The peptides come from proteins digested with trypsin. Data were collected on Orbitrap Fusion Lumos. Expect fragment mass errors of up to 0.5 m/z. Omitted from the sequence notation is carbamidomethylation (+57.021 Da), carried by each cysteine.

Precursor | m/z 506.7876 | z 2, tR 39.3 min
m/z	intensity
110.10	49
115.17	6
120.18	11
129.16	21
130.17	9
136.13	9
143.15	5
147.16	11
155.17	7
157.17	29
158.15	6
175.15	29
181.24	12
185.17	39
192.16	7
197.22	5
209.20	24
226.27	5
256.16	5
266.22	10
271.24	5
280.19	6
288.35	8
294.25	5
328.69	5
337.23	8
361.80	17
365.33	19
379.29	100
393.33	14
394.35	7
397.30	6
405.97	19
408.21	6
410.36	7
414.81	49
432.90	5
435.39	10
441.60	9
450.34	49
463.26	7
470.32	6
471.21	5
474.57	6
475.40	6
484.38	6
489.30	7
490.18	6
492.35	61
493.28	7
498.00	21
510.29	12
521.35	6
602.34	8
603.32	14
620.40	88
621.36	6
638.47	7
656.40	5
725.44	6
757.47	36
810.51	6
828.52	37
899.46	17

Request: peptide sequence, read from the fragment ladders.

The precursor, m/z 506.7876 with charge state 2+, has neutral mass 1011.561 Da.

y series | from C-terminus | start H2O + H+ (19.018):
y1 175.15: +156.13 = R
y2 288.35: +113.20 = L/I
y3 435.39: +147.04 = F
y4 492.35: +56.96 = G
y5 620.40: +128.05 = K/Q
y6 757.47: +137.07 = H
y7 828.52: +71.05 = A
y8 899.46: +70.94 = A
The gap from the last y ion to the whole peptide (MH+) is 113.11, which corresponds to L/I

We read the b series from the N-terminus, starting from a proton (1.007):
b2 185.17: +184.16 = a gap that fits A + L/I, or P + S (order open)
b3 256.16: +70.99 = A
b4 393.33: +137.17 = H
b5 521.35: +128.02 = K/Q
b7 725.44: +204.09 = a gap that fits F + G, or G + M(+15.99) (order open)
Mass difference, last b ion to MH+ minus H2O: 269.12 = a gap that fits L/I + R (order open)

The matched sequence, LAAHQGFLR, has a theoretical mass of 1011.561 Da. Note that the steps do not separate L from I or K from Q.

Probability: 0.99
Labelled peaks: [(110.10, "H immonium"), (120.18, "F immonium"), (157.17, "a2 or y1-H2O"), (175.15, "y1"), (185.17, "b2"), (256.16, "b3"), (271.24, "y2-NH3"), (288.35, "y2"), (379.29, "y6^2"), (393.33, "b4"), (414.81, "y7^2"), (435.39, "y3"), (450.34, "y8^2"), (492.35, "y4"), (493.28, "y4+i"), (498.00, "precursor-H2O^2"), (521.35, "b5"), (602.34, "y5-H2O"), (603.32, "y5-NH3"), (620.40, "y5"), (621.36, "y5+i"), (725.44, "b7"), (757.47, "y6"), (828.52, "y7"), (899.46, "y8")]